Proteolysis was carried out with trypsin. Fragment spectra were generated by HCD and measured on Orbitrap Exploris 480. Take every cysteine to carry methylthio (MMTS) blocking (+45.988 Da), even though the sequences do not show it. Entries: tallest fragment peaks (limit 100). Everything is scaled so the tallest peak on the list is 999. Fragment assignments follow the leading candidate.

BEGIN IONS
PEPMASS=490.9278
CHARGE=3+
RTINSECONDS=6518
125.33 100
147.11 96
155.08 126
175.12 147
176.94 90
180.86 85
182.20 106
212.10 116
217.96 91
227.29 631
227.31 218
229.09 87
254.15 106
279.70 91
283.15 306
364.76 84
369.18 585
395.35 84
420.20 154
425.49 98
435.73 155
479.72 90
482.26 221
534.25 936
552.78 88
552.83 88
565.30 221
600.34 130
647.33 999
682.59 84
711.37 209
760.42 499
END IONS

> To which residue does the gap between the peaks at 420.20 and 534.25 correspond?
The difference is 114.05, which corresponds to asparagine (N), residue mass 114.04.

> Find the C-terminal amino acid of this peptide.
Arginine, R.

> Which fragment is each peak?
175.12 -> y_1; 420.20 -> y_3; 534.25 -> y_4; 647.33 -> y_5; 760.42 -> y_6; 155.08 -> b_2; 254.15 -> b_3; 369.18 -> b_4; 482.26 -> b_5; 711.37 -> b_7; 565.30 -> b_6-18; 229.09 -> int(NN)

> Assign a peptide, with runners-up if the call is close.
PGVDLTQLLNNMR - almost certain

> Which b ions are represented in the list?
b2, b3, b4, b5 and b7.